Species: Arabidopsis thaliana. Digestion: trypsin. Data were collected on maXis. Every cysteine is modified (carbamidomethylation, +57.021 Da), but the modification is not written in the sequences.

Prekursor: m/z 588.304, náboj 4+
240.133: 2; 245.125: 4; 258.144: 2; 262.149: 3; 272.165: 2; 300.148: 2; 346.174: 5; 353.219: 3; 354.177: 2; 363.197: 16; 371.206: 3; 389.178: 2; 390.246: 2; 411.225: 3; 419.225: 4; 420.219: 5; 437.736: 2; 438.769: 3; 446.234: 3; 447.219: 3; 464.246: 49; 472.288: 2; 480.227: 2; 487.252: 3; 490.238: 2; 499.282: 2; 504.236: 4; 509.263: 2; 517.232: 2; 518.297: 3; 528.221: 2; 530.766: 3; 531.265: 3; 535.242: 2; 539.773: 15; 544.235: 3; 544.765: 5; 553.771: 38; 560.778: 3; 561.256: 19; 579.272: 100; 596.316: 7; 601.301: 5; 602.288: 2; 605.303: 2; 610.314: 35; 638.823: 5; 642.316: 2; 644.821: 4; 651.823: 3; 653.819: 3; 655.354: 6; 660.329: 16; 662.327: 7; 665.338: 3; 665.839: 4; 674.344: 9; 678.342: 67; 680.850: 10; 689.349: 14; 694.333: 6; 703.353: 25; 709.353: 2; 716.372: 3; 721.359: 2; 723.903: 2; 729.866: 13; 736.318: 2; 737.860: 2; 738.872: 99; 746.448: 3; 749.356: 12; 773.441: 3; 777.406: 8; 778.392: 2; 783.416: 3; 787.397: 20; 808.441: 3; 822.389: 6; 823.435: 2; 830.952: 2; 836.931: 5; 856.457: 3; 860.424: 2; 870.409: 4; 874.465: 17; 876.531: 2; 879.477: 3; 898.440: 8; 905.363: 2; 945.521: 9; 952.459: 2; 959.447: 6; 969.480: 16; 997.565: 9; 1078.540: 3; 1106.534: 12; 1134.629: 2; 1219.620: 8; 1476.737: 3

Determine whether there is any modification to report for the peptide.
None.

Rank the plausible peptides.
VGTLFHQDAHLWAPVVDTTSR
Confidence in the match: 99%

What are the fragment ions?
262.149 -> y2+, 363.197 -> y3+, 464.246 -> y4+, 579.272 -> y5+, 678.342 -> y6+, 777.406 -> y7+, 874.465 -> y8+, 437.736 -> y8++, 258.144 -> b3+, 518.297 -> b5+, 655.354 -> b6+, 783.416 -> b7+, 898.440 -> b8+, 969.480 -> b9+, 1106.534 -> b10+, 553.771 -> b10++, 1219.620 -> b11+, 610.314 -> b11++, 703.353 -> b12++, 1476.737 -> b13+, 738.872 -> b13++, 787.397 -> b14++, 836.931 -> b15++, 245.125 -> y2-NH3+, 346.174 -> y3-NH3+, 446.234 -> y4-H2O+, 447.219 -> y4-NH3+, 561.256 -> y5-H2O+, 660.329 -> y6-H2O+, 856.457 -> y8-H2O+, 240.133 -> b3-H2O+, 353.219 -> b4-H2O+, 952.459 -> b9-NH3+, 544.765 -> b10-H2O++, 729.866 -> b13-H2O++, 778.392 -> b14-H2O++, 1078.540 -> a10+, 371.206 -> int LWA, 411.225 -> int PVVD, 419.225 -> int GTLF, 528.221 -> int FHQD

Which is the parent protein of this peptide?
Delta-1-pyrroline-5-carboxylate synthase B (P5CSB, P54888), residues 276 to 296 (not unique: other genes encoding it, 2).